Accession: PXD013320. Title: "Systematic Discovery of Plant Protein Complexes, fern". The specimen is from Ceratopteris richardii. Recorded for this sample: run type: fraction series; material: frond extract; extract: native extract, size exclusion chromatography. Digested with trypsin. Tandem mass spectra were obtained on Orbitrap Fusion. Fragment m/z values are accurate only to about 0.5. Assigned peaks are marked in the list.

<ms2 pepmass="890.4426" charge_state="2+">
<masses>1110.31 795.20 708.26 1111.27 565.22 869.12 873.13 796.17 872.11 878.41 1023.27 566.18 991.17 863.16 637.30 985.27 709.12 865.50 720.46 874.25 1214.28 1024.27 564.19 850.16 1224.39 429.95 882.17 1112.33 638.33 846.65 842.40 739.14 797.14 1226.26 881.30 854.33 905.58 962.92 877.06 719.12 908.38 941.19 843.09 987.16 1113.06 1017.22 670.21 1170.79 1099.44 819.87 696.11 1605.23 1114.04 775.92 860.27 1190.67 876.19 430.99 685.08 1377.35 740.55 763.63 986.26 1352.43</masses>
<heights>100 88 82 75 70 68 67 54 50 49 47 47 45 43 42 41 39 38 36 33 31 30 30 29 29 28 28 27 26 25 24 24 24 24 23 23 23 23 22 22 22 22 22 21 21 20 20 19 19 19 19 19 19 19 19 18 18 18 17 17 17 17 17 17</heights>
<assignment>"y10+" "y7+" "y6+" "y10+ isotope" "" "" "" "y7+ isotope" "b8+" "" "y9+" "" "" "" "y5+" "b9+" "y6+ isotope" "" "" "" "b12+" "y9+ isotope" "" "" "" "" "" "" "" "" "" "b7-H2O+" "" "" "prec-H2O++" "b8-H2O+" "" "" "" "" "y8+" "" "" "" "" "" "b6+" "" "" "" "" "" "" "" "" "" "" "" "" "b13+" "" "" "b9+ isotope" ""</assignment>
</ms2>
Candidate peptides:
#1 VDVDQLSDISAAYEVR: 99%
Modifications: none
Formula: C76H122N20O29
Calculated mass: 1778.8687 Da
Mass error: +1.1 ppm
Explained intensity: 40%
Source protein: Thioredoxin domain-containing protein (KP509_02G027000, A0A8T2VBV0)
Taxon: Ceratopteris richardii
Order taken from the database: V1-L6, E14-R16